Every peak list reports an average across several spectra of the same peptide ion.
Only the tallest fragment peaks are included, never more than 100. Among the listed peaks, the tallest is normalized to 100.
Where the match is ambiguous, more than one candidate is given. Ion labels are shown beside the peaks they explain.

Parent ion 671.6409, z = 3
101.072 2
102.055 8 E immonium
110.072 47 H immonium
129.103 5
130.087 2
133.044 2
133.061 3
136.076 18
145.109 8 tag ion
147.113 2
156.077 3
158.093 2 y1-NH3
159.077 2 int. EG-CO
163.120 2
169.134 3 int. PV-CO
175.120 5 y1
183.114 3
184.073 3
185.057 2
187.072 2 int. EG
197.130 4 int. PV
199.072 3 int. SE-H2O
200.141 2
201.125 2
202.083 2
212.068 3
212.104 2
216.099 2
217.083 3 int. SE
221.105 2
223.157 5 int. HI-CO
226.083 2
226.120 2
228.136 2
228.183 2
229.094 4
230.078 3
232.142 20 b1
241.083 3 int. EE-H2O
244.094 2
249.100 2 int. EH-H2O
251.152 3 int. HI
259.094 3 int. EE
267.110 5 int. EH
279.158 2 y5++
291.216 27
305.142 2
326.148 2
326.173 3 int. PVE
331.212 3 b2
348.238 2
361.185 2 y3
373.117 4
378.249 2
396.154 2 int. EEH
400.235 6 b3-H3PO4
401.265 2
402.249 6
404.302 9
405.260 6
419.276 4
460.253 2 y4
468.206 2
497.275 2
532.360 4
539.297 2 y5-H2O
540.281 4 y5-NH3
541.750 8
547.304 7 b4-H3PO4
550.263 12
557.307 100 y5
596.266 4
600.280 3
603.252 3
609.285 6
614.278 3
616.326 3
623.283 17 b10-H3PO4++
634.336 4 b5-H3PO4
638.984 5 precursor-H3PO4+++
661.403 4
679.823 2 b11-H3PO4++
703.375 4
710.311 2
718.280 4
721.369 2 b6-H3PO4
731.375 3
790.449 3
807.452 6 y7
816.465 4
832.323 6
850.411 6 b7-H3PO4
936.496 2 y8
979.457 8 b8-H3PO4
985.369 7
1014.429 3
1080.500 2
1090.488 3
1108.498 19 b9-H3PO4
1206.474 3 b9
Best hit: (itraq4)-SVS(ph)FSSEEEHIPVEGR
P(correct): 70%
Next best: (itraq4)-SVSFS(ph)SEEEHIPVEGR (prob. 15%); (itraq4)-S(ph)VSFSSEEEHIPVEGR (prob. 5%); (itraq4)-SVSFSS(ph)EEEHIPVEGR (prob. 5%)

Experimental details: The sample was sourced from Plasmodium falciparum. Spectra were acquired by HCD fragmentation.